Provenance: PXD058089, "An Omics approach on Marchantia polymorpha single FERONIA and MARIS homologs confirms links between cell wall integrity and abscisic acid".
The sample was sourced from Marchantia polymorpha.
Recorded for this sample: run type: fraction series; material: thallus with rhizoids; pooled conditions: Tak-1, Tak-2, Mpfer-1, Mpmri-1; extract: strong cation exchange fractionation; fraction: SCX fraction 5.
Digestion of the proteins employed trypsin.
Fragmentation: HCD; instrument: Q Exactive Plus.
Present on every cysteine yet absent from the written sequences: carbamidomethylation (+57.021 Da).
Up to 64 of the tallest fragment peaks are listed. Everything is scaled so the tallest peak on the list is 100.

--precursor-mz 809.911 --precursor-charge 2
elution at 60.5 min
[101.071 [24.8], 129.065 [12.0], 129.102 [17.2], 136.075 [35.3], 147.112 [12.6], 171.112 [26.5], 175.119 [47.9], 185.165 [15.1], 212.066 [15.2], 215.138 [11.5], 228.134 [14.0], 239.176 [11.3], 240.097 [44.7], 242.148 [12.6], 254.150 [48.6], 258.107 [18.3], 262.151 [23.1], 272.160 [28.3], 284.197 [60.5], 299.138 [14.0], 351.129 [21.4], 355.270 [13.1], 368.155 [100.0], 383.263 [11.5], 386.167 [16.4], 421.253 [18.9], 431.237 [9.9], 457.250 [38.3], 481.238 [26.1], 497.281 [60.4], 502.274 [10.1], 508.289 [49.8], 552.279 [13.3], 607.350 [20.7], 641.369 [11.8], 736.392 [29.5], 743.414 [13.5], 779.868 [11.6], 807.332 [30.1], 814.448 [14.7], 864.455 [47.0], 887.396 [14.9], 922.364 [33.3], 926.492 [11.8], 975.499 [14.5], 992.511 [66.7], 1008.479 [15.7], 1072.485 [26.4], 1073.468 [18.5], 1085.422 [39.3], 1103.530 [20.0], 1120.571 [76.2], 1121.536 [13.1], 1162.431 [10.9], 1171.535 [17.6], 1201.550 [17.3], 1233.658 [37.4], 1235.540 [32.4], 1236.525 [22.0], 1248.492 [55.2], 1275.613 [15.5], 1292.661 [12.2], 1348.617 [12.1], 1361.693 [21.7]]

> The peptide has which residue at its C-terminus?
Arginine (R).

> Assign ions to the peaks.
[(101.071, "immonium Q"), (175.119, "y1"), (240.097, "b2-H2O"), (242.148, "int(QL)"), (258.107, "b2"), (368.155, "b3-H2O"), (386.167, "b3"), (421.253, "y3"), (481.238, "b4-H2O"), (508.289, "y4"), (552.279, "y9-NH3++"), (607.350, "y5"), (736.392, "y6"), (864.455, "y7"), (975.499, "y8-NH3"), (992.511, "y8"), (1103.530, "y9-NH3"), (1120.571, "y9"), (1233.658, "y10"), (1361.693, "y11")]

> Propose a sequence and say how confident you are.
EQQLQQQEVSFVR (99%)
Likely interfering peptide: GTLVYYDGQMNDSR/2 at m/z 809.87, with y2 262.151, b3 272.160, y7 807.332, y8 922.364, y9 1085.422, y10 1248.492